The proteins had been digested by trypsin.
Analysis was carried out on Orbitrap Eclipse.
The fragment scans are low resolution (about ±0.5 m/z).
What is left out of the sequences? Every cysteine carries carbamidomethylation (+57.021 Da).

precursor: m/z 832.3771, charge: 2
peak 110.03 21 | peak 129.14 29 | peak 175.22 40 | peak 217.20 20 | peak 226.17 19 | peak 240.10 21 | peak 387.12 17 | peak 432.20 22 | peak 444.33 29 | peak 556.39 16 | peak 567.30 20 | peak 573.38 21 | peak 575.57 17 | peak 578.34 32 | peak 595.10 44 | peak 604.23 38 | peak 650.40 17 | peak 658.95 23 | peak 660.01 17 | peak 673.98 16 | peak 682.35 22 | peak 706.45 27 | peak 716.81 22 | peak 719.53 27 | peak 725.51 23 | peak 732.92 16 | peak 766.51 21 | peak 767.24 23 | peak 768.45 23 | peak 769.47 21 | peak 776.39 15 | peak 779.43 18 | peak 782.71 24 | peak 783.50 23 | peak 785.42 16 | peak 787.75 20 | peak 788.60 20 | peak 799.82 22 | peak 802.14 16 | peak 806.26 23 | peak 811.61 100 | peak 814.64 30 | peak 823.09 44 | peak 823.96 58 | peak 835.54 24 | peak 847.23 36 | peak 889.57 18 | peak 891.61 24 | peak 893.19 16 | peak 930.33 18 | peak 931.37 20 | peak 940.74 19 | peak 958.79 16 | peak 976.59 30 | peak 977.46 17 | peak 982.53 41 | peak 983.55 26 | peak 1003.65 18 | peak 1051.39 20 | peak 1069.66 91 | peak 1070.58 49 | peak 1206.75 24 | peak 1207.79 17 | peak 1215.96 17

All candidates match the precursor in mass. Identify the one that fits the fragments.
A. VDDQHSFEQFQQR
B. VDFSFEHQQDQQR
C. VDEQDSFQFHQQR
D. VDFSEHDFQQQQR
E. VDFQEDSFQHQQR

A, which is VDDQHSFEQFQQR. Number of matched b and y ions: 13 for A, 6 for B, 4 for C, 6 for D and 4 for E.

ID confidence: very high, 99%
Ion assignments:
ion	m/z
y1	175.22
y4	578.34
y5	706.45
y6	835.54
y7	982.53
y8	1069.66
y9	1206.75
y9++	604.23
y11++	725.51
b6	682.35
a5	567.30
precursor-H2O++	823.09
imm(H)	110.03
y7 13C	983.55
y8 13C	1070.58
y9 13C	1207.79